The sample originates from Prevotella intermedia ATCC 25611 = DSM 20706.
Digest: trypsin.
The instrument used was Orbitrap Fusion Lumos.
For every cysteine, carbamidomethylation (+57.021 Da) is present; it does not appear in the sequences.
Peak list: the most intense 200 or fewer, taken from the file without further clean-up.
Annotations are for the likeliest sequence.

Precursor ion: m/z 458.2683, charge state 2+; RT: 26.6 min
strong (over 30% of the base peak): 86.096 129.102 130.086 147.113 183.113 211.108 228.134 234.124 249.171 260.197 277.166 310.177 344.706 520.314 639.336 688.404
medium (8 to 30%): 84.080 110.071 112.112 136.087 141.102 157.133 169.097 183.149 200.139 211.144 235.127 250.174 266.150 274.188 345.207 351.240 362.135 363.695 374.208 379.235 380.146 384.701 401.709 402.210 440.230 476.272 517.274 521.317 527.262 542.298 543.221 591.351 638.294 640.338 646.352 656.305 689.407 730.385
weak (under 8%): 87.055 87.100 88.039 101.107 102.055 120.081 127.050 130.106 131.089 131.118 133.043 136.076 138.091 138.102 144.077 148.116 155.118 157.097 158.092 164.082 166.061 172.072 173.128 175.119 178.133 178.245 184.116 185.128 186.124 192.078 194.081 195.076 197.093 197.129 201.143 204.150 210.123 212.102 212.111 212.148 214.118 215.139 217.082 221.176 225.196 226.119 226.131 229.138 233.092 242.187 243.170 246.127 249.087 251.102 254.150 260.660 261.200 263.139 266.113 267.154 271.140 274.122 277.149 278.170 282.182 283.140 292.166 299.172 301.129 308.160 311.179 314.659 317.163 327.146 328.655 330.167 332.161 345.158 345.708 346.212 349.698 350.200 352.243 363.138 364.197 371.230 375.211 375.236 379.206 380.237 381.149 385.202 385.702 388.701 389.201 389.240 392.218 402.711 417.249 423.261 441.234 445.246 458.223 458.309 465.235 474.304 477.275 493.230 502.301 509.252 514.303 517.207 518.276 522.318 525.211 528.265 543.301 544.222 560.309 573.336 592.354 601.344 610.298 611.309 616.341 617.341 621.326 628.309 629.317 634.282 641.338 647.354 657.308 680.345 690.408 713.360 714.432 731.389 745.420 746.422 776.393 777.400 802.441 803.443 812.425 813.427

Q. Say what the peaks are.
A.
84.080: Imm-K-NH3
86.096: Imm-L/I
87.055: Imm-N
87.100: Imm-L/I M+1
101.107: Imm-K
129.102: y1-H2O
130.086: y1-NH3
130.106: y1-H2O M+1
131.089: y1-NH3 M+1
136.076: Imm-Y
147.113: y1
148.116: y1 M+1
200.139: a2
201.143: a2 M+1
210.123: b2-H2O
211.108: b2-NH3
212.111: b2-NH3 M+1
228.134: b2
229.138: b2 M+1
260.660: y4^2+
266.150: int PAP
267.154: int PAP M+1
282.182: int API
283.140: int NPA
292.166: y2-H2O
308.160: b3-NH3
310.177: y2
311.179: y2 M+1
344.706: y6^2+
345.207: y6^2+ M+1
345.708: y6^2+ M+2
346.212: y6^2+ M+3
374.208: int PIY
375.211: int PIY M+1
379.235: int PAPI
380.237: int PAPI M+1
423.261: y3
445.246: int APIY
502.301: y4-H2O
520.314: y4
521.317: y4 M+1
522.318: y4 M+2
542.298: int PAPIY
543.301: int PAPIY M+1
591.351: y5
592.354: y5 M+1
688.404: y6
689.407: y6 M+1
690.408: y6 M+2
802.441: y7
803.443: y7 M+1

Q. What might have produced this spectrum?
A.
1. LNPAPIYK	very high, 99%